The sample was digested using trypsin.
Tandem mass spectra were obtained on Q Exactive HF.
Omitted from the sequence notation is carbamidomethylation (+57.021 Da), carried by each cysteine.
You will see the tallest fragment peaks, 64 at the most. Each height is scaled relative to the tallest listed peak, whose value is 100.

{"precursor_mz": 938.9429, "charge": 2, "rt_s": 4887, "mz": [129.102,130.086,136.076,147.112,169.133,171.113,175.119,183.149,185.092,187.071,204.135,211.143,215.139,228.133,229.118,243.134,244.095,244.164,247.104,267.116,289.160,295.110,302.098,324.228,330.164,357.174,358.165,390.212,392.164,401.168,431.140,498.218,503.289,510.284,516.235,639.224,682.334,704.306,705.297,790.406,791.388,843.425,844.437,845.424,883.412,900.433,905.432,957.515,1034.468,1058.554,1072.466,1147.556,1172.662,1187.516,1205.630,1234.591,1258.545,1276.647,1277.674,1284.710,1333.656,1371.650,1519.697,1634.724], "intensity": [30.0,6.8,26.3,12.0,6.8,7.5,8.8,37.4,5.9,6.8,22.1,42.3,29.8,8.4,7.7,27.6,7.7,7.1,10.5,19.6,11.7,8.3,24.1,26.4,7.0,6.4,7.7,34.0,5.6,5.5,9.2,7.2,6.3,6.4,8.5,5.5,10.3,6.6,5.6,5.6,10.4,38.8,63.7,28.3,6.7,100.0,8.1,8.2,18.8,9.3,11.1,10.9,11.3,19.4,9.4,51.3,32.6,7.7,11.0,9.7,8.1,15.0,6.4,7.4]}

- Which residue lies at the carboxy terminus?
  K, that is, lysine.

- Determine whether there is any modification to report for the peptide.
  No modifications to list.

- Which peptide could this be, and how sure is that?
  IEDGEVSLEDASEIWGK, probability 0.99

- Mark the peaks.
  129.10 y1-H2O | 130.09 y1-NH3 | 147.11 y1 | 204.14 y2 | 215.14 a2 | 243.13 b2 | 302.10 EDG internal | 330.16 a3 | 358.17 b3 | 390.21 y3 | 401.17 DGEV internal | 431.14 EDGE internal | 503.29 y4 | 790.41 y7 | 905.43 y8 | 1034.47 y9 | 1147.56 y10 | 1234.59 y11 | 1333.66 y12 | 1519.70 y14 | 1634.72 y15

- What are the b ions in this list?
  b2 and b3.